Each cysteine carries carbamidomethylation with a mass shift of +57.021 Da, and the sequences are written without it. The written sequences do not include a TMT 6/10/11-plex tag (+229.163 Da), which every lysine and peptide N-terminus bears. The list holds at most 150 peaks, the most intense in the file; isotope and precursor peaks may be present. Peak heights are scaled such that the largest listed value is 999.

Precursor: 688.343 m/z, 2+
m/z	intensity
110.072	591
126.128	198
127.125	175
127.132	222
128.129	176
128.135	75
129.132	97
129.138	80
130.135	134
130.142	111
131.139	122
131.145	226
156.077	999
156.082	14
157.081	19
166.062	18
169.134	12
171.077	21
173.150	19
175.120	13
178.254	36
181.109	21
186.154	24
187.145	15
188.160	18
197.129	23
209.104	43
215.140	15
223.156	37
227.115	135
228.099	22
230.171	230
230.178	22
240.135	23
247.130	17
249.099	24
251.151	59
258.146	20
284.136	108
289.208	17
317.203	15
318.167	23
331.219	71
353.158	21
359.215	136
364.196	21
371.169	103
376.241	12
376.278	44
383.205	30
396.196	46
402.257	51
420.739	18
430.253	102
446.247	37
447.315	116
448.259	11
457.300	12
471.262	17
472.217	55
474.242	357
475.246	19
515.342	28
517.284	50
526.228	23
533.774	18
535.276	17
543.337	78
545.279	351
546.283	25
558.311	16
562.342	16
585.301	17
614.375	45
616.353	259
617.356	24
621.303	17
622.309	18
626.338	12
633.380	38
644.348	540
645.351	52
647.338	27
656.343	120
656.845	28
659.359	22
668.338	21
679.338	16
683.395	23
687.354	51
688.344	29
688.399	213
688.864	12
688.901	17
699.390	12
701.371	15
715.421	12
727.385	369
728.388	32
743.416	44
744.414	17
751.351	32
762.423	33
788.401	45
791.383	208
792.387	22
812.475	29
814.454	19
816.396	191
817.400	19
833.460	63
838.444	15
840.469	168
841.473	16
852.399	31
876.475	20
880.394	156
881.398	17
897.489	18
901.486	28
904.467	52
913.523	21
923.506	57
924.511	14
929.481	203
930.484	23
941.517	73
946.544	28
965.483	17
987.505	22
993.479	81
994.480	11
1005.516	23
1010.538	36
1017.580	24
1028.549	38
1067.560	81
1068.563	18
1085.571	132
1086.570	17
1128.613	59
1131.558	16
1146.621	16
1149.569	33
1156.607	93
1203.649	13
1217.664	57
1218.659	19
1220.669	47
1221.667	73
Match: EDAVM[Oxidation]LTSGAH (confident, 99%)
Modifications: oxidation on M5
Elemental formula: C54[13C]4H95N14[15N]O21S
Theoretical neutral mass: 1374.6652 Da
Share of listed intensity explained: 69%
Protein: Beta-lactamase domain protein (Dhaf_3607, B8FQT7)
Location: 80-90
Precursor neutral mass: 1374.671 Da
Termini: one end was not made by the enzyme
Order not shown by the fragments: none
Fragment annotation: immonium H 110.072 | reporter ion 126.128 | reporter ion 127.125 | reporter ion 127.132 | reporter ion 128.129 | reporter ion 128.135 | reporter ion 129.132 | reporter ion 129.138 | reporter ion 130.135 | reporter ion 130.142 | reporter ion 131.139 | reporter ion 131.145 | y1 156.077 | y1 iso1 157.081 | LT-CO internal 187.145 | LT-H2O internal 197.129 | y2-H2O 209.104 | LT internal 215.140 | y2 227.115 | cleaved tag 230.171 | y3 284.136 | a1 331.219 | y4-H2O 353.158 | b1 359.215 | y4 371.169 | a2 446.247 | y5 472.217 | b2 474.242 | b2 iso1 475.246 | a3 517.284 | b3 545.279 | b3 iso1 546.283 | y6 585.301 | a4 616.353 | a4 iso1 617.356 | b4-H2O 626.338 | b4 644.348 | b4 iso1 645.351 | p-CH4SO 2+ 656.343 | p-CH4SO 2+ iso1 656.845 | y7-CH4SO 668.338 | p-H2O 2+ 679.338 | p 2+ 688.344 | b5-CH4SO 727.385 | b5-CH4SO iso1 728.388 | b5 791.383 | b5 iso1 792.387 | y9-CH4SO 838.444 | b6-CH4SO 840.469 | b6-CH4SO iso1 841.473 | a6 876.475 | b6 904.467 | b7-CH4SO 941.517 | b7-H2O 987.505 | b7 1005.516 | b8-CH4SO 1028.549 | b9-CH4SO 1085.571 | b9-CH4SO iso1 1086.570 | b9-H2O 1131.558 | b9 1149.569 | b10-CH4SO 1156.607

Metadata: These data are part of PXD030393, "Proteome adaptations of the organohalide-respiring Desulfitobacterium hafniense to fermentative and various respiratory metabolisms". The biological material was derived from Desulfitobacterium hafniense DCB-2. Proteins were cut into peptides with trypsin. Mass spectrometer: Orbitrap Fusion Lumos. Fragmentation method: HCD.